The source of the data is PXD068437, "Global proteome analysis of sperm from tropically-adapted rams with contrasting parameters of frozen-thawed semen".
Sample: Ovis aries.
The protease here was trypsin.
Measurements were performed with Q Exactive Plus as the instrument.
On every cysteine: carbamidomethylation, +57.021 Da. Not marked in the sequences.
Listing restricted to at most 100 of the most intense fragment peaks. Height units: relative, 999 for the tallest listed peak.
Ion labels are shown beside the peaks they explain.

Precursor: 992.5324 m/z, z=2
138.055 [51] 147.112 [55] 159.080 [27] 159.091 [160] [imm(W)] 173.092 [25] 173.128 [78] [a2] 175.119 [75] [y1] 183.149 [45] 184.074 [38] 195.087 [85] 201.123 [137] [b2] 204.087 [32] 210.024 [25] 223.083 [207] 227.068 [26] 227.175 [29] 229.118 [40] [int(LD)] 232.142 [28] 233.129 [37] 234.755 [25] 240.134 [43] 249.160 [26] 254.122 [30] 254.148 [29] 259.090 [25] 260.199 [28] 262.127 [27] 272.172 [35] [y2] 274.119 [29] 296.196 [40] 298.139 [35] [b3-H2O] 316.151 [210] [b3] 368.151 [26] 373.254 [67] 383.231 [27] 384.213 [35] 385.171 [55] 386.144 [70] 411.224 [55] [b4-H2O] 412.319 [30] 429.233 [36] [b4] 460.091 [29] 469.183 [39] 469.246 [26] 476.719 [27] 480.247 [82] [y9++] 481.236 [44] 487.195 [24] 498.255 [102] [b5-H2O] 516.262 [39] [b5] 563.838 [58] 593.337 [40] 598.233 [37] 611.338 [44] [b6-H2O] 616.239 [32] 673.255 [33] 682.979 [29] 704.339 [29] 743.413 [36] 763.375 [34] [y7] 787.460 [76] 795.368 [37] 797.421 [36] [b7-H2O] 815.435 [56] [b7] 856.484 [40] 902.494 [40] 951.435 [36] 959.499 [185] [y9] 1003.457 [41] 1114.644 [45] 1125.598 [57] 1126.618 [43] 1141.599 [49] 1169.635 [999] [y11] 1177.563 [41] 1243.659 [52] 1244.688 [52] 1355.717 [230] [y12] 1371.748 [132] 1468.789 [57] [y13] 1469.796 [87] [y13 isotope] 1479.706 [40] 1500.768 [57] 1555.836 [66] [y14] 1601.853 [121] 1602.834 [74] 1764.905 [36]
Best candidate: SLDLSLWPLPVSAMTTPR
Reliability: 0.99
Alternatives: none
PTMs: none
Elemental formula: C90H146N22O26S
Precursor error: +0.2 ppm
Explained intensity: 50%
Bonds covered: 10 of 17
Organism: Ovis aries